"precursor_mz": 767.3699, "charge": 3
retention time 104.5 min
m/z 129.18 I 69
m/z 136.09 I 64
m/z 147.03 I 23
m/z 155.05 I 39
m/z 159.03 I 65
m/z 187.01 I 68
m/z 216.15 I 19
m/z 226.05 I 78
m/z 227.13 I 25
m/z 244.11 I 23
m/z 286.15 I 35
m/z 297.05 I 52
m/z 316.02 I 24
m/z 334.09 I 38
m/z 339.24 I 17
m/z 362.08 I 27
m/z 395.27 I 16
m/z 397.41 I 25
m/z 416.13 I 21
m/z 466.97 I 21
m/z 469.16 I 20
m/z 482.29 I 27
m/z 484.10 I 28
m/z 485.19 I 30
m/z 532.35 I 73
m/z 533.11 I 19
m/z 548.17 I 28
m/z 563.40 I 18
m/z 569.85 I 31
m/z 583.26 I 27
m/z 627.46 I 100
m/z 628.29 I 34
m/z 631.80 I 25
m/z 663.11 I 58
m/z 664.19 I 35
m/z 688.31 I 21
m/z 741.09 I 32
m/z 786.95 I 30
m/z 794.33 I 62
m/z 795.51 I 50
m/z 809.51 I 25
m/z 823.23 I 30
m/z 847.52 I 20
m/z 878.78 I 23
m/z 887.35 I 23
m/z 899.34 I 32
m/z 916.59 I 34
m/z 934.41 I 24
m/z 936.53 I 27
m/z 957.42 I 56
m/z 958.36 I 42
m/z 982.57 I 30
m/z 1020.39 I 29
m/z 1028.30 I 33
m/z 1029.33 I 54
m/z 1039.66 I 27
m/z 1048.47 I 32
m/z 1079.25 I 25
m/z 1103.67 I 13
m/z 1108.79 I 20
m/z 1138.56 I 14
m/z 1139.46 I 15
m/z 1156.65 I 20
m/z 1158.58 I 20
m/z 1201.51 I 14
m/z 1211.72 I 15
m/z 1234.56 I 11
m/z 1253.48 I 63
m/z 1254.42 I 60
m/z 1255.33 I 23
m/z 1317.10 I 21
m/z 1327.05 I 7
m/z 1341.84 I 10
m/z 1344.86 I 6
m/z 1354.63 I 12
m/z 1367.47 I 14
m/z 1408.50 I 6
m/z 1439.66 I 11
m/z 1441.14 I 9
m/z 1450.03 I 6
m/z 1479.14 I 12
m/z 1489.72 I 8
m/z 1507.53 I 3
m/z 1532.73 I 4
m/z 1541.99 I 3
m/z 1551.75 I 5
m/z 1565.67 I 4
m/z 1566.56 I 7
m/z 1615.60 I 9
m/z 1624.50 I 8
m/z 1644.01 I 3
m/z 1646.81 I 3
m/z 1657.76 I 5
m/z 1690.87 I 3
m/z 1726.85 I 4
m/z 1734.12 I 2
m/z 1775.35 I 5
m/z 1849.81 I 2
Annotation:
136.09  Imm-Y
147.03  y1
159.03  a2
187.01  b2
216.15  a3
226.05  b3-H2O
244.11  b3
362.08  y3
484.10  b5-H2O
532.35  y5
583.26  b6-H2O
627.46  y12++
663.11  y6 or b14-H2O++
794.33  y7
934.41  b9
957.42  y8
958.36  y8 13C
1020.39  y19-NH3++ or y19-H2O++
1028.30  y9
1029.33  y19++ or b10-H2O
1139.46  y11-NH3
1201.51  b12
1253.48  y12
1254.42  y12 13C
Top hit: SVGEEVGEFLPGAAYMMGLNTK [confident]
Modifications: none
Share of listed intensity explained: 43%
Bond coverage: 11 of 21
Measured neutral mass: 2299.088 Da

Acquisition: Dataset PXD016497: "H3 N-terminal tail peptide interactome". Sample origin: Xenopus laevis. Sample conditions: material: egg extract; extract: biotinylated H3.3 N-terminal tail peptide pull-down, streptavidin beads. Proteins were subjected to digestion with trypsin. Precursors were fragmented using HCD; instrument: Orbitrap Fusion. The fragment scans are low resolution (about ±0.5 m/z).